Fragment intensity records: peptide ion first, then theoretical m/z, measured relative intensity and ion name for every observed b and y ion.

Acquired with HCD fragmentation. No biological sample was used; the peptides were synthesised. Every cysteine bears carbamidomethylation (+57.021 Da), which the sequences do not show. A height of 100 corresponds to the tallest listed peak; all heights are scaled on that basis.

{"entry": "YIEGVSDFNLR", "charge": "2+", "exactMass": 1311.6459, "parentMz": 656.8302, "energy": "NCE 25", "peakList": [[175.12, 3, "y1"], [277.15, 47, "b2"], [288.20, 3, "y2"], [376.19, 1, "y6++"], [402.25, 4, "y3"], [406.20, 12, "b3"], [425.72, 1, "y7++"], [454.24, 1, "y8++"], [463.22, 9, "b4"], [518.76, 7, "y9++"], [549.31, 12, "y4"], [562.29, 7, "b5"], [575.30, 4, "y10++"], [649.32, 1, "b6"], [664.34, 11, "y5"], [751.37, 68, "y6"], [764.35, 1, "b7"], [850.44, 10, "y7"], [907.46, 51, "y8"], [1025.46, 1, "b9"], [1036.51, 100, "y9"], [1138.54, 1, "b10"], [1149.59, 3, "y10"]]}

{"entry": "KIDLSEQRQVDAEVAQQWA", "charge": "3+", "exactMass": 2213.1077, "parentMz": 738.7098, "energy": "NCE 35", "peakList": [[242.19, 5, "b2"], [276.13, 40, "y2"], [357.21, 10, "b3"], [404.19, 4, "y3"], [470.30, 3, "b4"], [485.77, 1, "b8++"], [549.80, 4, "b9++"], [599.33, 7, "b10++"], [656.85, 24, "b11++"], [686.37, 3, "b6"], [692.36, 21, "b12++"], [756.89, 100, "b13++"], [806.42, 51, "b14++"], [814.43, 2, "b7"], [841.94, 29, "b15++"], [905.97, 16, "b16++"], [970.00, 8, "b17++"], [1197.66, 3, "b10"], [1312.69, 4, "b11"], [1383.72, 2, "b12"], [1512.77, 2, "b13"]]}

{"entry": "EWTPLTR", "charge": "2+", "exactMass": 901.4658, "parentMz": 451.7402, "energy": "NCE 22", "peakList": [[175.12, 4, "y1"], [243.66, 41, "y4++"], [276.17, 7, "y2"], [294.18, 19, "y5++"], [316.13, 10, "b2"], [389.25, 5, "y3"], [417.18, 4, "b3"], [486.30, 100, "y4"], [587.35, 37, "y5"]]}

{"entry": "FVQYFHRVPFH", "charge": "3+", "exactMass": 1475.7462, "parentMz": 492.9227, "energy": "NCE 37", "peakList": [[156.08, 100, "y1"], [247.14, 7, "b2"], [303.15, 10, "y2"], [328.19, 2, "y5++"], [375.20, 2, "b3"], [396.72, 9, "y6++"], [400.20, 18, "y3"], [470.25, 9, "y7++"], [489.75, 1, "b7++"], [499.27, 5, "y4"], [538.27, 4, "b4"], [551.78, 8, "y8++"], [615.81, 3, "y9++"], [655.37, 19, "y5"], [665.35, 3, "y10++"], [792.43, 20, "y6"], [939.49, 18, "y7"], [1077.56, 1, "b8"], [1102.56, 7, "y8"], [1174.62, 2, "b9"]]}

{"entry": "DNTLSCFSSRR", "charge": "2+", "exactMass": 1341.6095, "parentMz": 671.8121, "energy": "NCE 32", "peakList": [[175.12, 21, "y1"], [230.08, 12, "b2"], [331.12, 17, "b3"], [331.22, 3, "y2"], [406.70, 2, "y6++"], [450.21, 5, "y7++"], [506.75, 6, "y8++"], [557.28, 5, "y9++"], [614.30, 100, "y10++"], [652.35, 3, "y5"], [812.38, 2, "y6"], [899.42, 5, "y7"], [1168.51, 4, "b10"]]}

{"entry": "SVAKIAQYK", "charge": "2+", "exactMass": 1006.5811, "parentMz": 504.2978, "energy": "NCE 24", "peakList": [[147.11, 12, "y1"], [187.11, 35, "b2"], [258.14, 11, "b3"], [310.18, 15, "y2"], [375.73, 12, "y6++"], [386.24, 6, "b4"], [411.25, 100, "y7++"], [438.23, 6, "y3"], [460.78, 9, "y8++"], [499.32, 14, "b5"], [509.27, 30, "y4"], [570.36, 6, "b6"], [622.36, 45, "y5"], [698.42, 14, "b7"], [750.45, 24, "y6"], [821.49, 73, "y7"], [861.48, 12, "b8"]]}

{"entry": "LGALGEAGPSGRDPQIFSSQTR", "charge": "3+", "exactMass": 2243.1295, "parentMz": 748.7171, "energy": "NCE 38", "peakList": [[171.11, 100, "b2"], [175.12, 36, "y1"], [242.15, 83, "b3"], [404.23, 6, "y3"], [491.26, 5, "y4"], [578.29, 16, "y5"], [696.35, 10, "y12++"], [725.36, 30, "y6"], [788.40, 39, "y14++"], [816.91, 67, "y15++"], [838.44, 15, "y7"], [852.43, 80, "y16++"], [853.44, 12, "b10"], [916.95, 17, "y17++"], [945.46, 99, "y18++"], [966.50, 7, "y8"], [1002.00, 14, "y19++"], [1037.52, 9, "y20++"], [1063.55, 79, "y9"], [1066.03, 13, "y21++"], [1178.58, 12, "y10"]]}